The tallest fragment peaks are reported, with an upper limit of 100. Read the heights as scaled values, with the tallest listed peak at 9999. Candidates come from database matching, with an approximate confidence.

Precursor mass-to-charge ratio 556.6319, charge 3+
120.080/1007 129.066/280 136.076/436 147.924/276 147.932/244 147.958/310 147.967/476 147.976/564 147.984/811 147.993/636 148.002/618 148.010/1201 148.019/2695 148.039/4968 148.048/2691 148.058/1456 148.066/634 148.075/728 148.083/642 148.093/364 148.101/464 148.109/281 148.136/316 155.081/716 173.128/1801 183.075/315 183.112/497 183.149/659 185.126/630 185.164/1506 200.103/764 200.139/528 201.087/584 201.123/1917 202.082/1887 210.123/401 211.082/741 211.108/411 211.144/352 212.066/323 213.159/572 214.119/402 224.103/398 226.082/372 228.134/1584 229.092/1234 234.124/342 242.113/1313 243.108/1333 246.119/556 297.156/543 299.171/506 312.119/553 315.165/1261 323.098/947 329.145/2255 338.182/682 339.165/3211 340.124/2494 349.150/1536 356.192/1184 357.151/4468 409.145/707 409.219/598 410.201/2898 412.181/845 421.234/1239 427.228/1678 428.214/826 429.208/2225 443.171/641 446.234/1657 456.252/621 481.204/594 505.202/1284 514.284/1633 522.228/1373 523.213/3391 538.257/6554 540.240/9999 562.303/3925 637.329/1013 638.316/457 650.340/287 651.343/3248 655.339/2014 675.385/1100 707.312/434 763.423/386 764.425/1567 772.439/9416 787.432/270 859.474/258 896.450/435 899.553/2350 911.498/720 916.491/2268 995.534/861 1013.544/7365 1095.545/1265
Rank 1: QVQAEVPGSPIFVMR[Label:13C(6)15N(4)] [99%]
Error: -0.1 ppm
Bond coverage: 10 of 14
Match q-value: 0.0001
Source protein: Acetyl-CoA carboxylase 1 (ACACA, Q13085)
Residues: 336-350
Measured neutral mass: 1666.874 Da
Order not fixed by the main ion series: Q1-V2, E5-V6, F12-M14
Identified fragments: 185.126 = y1; 562.303 = y4; 675.385 = y5; 772.439 = y6; 859.474 = y7; 916.491 = y8; 1013.544 = y9; 228.134 = b2; 356.192 = b3; 427.228 = b4; 655.339 = b6; 896.450 = b9; 421.234 = y7-H2O++; 995.534 = y9-H2O; 210.123 = b2-H2O; 211.108 = b2-NH3; 338.182 = b3-H2O; 339.165 = b3-NH3; 409.219 = b4-H2O; 410.201 = b4-NH3; 538.257 = b5-H2O; 637.329 = b6-H2O; 638.316 = b6-NH3; 200.139 = a2; 224.103 = PGS-H2O internal; 242.113 = PGS internal; 299.171 = VQA internal; 329.145 = QAE internal; 428.214 = VQAE internal; 120.080 = imm F

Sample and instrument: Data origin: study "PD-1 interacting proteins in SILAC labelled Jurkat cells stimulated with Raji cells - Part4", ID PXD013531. The sample originates from Homo sapiens. Sample conditions: strain: Jurkat T cells with heavy-labelled Raji B cells; material: PD-1-OST affinity-purified complexes from cell lysate; extract: Strep-Tactin affinity purification. Enzyme used for proteolysis: trypsin. The peptides were measured on Orbitrap Fusion Lumos. Peaks come from MaxQuant's processed lists, in which most multiply charged fragments are given as 1+.